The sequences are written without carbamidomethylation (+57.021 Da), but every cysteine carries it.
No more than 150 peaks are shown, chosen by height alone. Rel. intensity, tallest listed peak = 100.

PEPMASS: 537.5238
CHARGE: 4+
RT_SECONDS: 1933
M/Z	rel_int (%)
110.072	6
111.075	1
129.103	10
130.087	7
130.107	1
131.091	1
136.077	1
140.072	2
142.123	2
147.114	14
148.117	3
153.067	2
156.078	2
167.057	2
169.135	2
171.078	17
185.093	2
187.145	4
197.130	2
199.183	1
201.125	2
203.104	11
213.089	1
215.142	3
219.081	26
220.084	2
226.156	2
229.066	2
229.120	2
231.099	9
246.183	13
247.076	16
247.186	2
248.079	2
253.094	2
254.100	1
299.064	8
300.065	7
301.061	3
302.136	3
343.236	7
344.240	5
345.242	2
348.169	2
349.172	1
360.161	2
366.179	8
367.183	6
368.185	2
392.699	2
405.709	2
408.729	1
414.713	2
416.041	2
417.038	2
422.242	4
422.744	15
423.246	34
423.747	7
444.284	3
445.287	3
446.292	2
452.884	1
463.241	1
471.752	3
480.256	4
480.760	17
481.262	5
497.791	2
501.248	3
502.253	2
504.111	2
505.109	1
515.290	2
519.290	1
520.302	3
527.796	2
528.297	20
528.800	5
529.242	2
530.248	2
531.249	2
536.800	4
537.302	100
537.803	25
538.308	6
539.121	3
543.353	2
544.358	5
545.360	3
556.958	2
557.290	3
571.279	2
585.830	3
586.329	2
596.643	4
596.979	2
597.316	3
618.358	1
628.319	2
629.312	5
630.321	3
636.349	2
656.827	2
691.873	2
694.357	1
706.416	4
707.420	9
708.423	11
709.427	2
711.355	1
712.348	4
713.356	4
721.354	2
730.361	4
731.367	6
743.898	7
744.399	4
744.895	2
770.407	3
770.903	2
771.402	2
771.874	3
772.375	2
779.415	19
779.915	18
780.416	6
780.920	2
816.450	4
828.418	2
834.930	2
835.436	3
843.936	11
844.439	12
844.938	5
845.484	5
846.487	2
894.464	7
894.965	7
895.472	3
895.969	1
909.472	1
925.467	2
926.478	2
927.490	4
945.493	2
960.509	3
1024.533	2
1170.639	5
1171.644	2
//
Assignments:
147.114 y1+ +K
246.183 y2+ +V
816.450 y7+
408.729 y7++
945.493 y8+ +E
1170.639 y10+ +PK
585.830 y10++
636.349 y11++ +T
743.898 y13++ +SQ
779.415 y14++ +A
843.936 y15++ +E
894.464 y16++ +T
596.643 y16+++
247.076 b2+ +DM
360.161 b3+ +I
129.103 y1-H2O+
130.087 y1-NH3+
927.490 y8-H2O+
528.297 y9-H2O++
691.873 y12-NH3++
770.407 y14-H2O++
834.930 y15-H2O++
229.066 b2-H2O+
219.081 a2+
302.136 int TEA
571.279 int PTKED
130.107 y1-H2O+ iso1
131.091 y1-NH3+ iso1
148.117 y1+ iso1
220.084 a2+ iso1
247.186 y2+ iso1
248.079 b2+ iso1
528.800 y9-H2O++ iso1
586.329 y10++ iso1
596.979 y16+++ iso1
597.316 y16+++ iso2
744.399 y13++ iso1
744.895 y13++ iso2
770.903 y14-H2O++ iso1
771.402 y14-H2O++ iso2
779.915 y14++ iso1
780.416 y14++ iso2
780.920 y14++ iso3
835.436 y15-H2O++ iso1
844.439 y15++ iso1
844.938 y15++ iso2
894.965 y16++ iso1
895.472 y16++ iso2
895.969 y16++ iso3
1171.644 y10+ iso1
Sequence: DMITEASQTPKEPTKEDVK
Match confidence: secure
Modified residues: none | Calculated monoisotopic mass: 2146.0464 Da | Mass error: +9.2 ppm | Backbone bonds with an ion: 11 of 18 | Protein: Large ribosomal subunit protein mL62 (MRPL58, Q14197) | Measured neutral mass: 2146.066 Da | Order not fixed by the main ion series: D1-M2, S7-Q8, P10-K11, P13-D17
Likely interfering peptide: IDHYVTPVK [z=2] - b2+ 229.120, y3+ 343.236, b3+ 366.179, y4+ 444.284, b4+ 529.242, y5+ 543.353, y6+ 706.416

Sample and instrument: In terms of species, the sample is from Homo sapiens. The peptides result from digestion with trypsin. The fragments were produced by HCD.